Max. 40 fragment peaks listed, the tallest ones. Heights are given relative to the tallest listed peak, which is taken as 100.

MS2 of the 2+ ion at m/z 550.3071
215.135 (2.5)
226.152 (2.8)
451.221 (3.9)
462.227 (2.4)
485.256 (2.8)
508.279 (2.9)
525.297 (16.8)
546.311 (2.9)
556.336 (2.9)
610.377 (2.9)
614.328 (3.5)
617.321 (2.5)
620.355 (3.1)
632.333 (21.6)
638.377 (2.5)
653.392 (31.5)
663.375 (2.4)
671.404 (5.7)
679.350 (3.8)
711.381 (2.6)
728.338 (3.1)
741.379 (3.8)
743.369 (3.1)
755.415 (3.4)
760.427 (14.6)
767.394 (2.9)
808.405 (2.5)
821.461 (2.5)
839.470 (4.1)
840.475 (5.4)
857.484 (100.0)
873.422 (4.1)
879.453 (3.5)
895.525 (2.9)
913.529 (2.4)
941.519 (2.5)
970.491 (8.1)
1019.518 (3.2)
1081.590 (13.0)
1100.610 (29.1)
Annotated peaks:
* 215.135 = a2
* 226.152 = internal-PK
* 462.227 = y3
* 508.279 = b5-NH3
* 525.297 = b5
* 610.377 = a6
* 614.328 = y5-H2O
* 620.355 = b6-H2O
* 632.333 = y5
* 638.377 = b6
* 653.392 = internal-PKGIEK
* 760.427 = y6
* 839.470 = y7-H2O
* 840.475 = y7-NH3
* 857.484 = y7
* 895.525 = b8
Sequences that fit:
1) EIPKGIEKW: almost certain, 99%
Calculated monoisotopic mass: 1098.6073 Da; Cleavages seen: 6 of 8; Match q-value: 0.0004; Precursor neutral mass: 1098.600 Da

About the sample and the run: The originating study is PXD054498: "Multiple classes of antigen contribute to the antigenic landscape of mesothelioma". The sample is from Homo sapiens. Experimental condition: material: pleural effusion cells; clinical group: epithelioid malignant pleural mesothelioma; extract: HLA class I peptides (W6/32 immunoprecipitation). Measurement was carried out with no protease digestion. Instrument of acquisition: Bruker Daltonics timsTOF series.